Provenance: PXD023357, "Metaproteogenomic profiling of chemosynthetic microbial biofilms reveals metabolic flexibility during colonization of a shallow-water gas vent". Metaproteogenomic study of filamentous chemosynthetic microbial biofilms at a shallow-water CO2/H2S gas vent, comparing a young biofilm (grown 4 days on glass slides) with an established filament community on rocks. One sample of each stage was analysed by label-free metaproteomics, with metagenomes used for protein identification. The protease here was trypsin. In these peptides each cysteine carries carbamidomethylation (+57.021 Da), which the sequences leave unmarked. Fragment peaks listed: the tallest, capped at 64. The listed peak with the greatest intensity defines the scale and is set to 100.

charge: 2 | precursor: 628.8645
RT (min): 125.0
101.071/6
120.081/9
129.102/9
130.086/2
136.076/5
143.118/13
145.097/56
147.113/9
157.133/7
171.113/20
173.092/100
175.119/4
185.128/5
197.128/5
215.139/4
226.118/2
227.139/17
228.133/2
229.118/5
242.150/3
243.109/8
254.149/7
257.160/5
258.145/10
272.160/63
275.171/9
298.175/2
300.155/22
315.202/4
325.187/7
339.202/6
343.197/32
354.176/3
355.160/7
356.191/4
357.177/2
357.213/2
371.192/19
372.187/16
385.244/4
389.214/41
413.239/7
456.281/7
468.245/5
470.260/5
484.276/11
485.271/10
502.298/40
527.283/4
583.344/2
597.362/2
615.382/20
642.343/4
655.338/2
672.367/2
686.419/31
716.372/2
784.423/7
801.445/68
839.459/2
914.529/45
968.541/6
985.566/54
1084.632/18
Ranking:
- ATVAIDAIINQK (65%)
- TAVAIDAIINQK (20%)
- TAVAIDAILNQK (5%)
Explained peaks for the first candidate: 147.113 = y1+ +K | 275.171 = y2+ +Q | 389.214 = y3+ +N | 502.298 = y4+ +I | 615.382 = y5+ +I | 686.419 = y6+ +A | 801.445 = y7+ +D | 914.529 = y8+ +I | 985.566 = y9+ +A | 1084.632 = y10+ +V | 173.092 = b2+ +AT | 272.160 = b3+ +V | 343.197 = b4+ +A | 456.281 = b5+ +I | 642.343 = b7+ +DA | 129.102 = y1-H2O+ | 130.086 = y1-NH3+ | 257.160 = y2-H2O+ | 258.145 = y2-NH3+ | 372.187 = y3-NH3+ | 485.271 = y4-NH3+ | 784.423 = y7-NH3+ | 968.541 = y9-NH3+ | 254.149 = b3-H2O+ | 325.187 = b4-H2O+ | 145.097 = a2+ | 315.202 = a4+ | 143.118 = internal-VA-CO | 157.133 = internal-AI-CO | 171.113 = internal-VA | 185.128 = internal-AI | 228.133 = internal-IN | 229.118 = internal-ID | 243.109 = internal-NQ | 300.155 = internal-AID | 356.191 = internal-INQ | 371.192 = internal-AIDA | 385.244 = internal-TVAI | 413.239 = internal-IDAI | 101.071 = imm. Q